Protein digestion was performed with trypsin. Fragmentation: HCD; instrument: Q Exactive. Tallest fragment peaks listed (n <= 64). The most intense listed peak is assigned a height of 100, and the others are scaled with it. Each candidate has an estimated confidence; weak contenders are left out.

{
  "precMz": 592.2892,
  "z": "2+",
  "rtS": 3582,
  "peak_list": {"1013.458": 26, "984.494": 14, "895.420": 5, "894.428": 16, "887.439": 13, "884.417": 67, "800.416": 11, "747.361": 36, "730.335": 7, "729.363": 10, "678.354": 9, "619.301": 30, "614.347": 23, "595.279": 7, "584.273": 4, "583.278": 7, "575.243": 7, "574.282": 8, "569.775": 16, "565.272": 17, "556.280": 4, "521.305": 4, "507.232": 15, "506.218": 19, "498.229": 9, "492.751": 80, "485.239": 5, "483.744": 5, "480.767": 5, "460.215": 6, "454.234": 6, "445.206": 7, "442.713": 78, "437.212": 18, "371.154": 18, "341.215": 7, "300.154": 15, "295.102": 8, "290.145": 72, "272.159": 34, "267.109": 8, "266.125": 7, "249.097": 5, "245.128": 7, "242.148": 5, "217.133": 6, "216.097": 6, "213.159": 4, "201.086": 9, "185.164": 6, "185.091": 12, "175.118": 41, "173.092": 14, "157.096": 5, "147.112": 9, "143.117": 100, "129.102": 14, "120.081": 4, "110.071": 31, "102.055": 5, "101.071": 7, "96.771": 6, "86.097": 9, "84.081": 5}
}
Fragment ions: 86.10 (L/I immonium), 101.07 (Q immonium), 102.06 (E immonium), 110.07 (H immonium), 143.12 (a1), 175.12 (y1), 242.15 (int(QI)), 249.10 (int(EH-H2O)), 266.13 (int(HQ)), 267.11 (int(EH)), 272.16 (a2), 290.15 (y2), 300.15 (b2), 437.21 (b3), 442.71 (y7++), 498.23 (y8-H2O++), 506.22 (y4), 507.23 (y8++), 565.27 (b4), 583.28 (precursor-H2O++), 619.30 (y5), 678.35 (b5), 730.34 (y6-NH3), 747.36 (y6), 884.42 (y7), 894.43 (b7), 1013.46 (y8)
Likeliest peptide: (+57.02)-IEHQITDDR
Probability correct: 0.85
Mods: carbamidomethylation on the N-terminus | Chemical formula: C48H78N16O19 | Calculated monoisotopic mass: 1182.5629 Da | Mass error: +0.8 ppm | Bonds covered: 7 of 8 | Neutral mass: 1182.564 Da | Stretches of unproven order: T6-D7